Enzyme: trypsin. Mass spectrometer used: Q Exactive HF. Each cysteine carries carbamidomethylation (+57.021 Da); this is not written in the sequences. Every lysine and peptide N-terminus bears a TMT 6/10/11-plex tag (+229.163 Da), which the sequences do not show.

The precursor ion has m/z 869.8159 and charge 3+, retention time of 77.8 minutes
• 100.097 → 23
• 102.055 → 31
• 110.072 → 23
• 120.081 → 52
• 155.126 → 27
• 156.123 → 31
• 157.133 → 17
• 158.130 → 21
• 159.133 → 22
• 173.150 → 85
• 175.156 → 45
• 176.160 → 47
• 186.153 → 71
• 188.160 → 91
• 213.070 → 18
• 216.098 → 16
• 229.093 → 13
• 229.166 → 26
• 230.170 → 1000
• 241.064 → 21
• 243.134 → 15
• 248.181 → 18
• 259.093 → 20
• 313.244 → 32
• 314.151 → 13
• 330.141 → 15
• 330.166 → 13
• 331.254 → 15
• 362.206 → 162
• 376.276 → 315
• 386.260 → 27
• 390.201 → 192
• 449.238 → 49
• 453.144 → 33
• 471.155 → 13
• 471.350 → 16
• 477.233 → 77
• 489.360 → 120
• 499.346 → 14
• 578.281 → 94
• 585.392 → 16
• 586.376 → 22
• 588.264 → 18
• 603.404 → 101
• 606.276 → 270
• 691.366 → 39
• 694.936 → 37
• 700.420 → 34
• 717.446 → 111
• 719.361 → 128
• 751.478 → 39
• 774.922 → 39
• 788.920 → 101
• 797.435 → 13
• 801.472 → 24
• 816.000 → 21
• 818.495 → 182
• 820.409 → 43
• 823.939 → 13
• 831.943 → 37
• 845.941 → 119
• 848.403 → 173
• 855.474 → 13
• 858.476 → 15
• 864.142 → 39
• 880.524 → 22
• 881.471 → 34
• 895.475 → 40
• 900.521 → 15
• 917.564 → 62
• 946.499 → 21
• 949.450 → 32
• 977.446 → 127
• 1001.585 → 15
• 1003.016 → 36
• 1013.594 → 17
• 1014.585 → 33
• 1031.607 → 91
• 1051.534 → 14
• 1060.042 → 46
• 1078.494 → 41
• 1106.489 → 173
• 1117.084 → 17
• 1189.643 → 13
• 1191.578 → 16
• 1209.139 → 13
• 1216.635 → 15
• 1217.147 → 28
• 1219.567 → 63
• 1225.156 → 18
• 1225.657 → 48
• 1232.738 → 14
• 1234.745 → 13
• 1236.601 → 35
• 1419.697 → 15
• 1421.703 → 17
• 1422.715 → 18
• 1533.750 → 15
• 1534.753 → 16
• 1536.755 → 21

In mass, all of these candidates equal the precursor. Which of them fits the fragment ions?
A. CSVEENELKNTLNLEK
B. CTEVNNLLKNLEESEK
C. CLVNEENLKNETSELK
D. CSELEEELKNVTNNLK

D. Looking at matched b and y ions, we get 3 for A, 3 for B, 4 for C and 25 for D.

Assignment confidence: very strong
Marked peaks: imm E = 102.055, TN internal = 216.098, NN internal = 229.093, intact tag = 230.170, EL internal = 243.134, EE internal = 259.093, TNN internal = 330.141, SEL internal = 330.166, a1 = 362.206, y1 = 376.276, b1 = 390.201, a2 = 449.238, y2-H2O = 471.350, b2 = 477.233, y2 = 489.360, a3 = 578.281, y3-H2O = 585.392, y3-NH3 = 586.376, b3-H2O = 588.264, y3 = 603.404, b3 = 606.276, a4 = 691.366, y8 2+ = 694.936, y4-NH3 = 700.420, y4 = 717.446, b4 = 719.361, y9 2+ = 751.478, b9 2+ = 788.920, y5-NH3 = 801.472, y10 2+ = 816.000, y5 = 818.495, a5 = 820.409, b10 2+ = 845.941, b5 = 848.403, parent-NH3 3+ = 864.142, y11 2+ = 880.524, b11 2+ = 895.475, y6 = 917.564, a6 = 949.450, b6 = 977.446, y13 2+ = 1001.585, b13 2+ = 1003.016, y7-H2O = 1013.594, y7-NH3 = 1014.585, y7 = 1031.607, b14-NH3 2+ = 1051.534, b14 2+ = 1060.042, a7 = 1078.494, b7 = 1106.489, a8 = 1191.578, b8 = 1219.567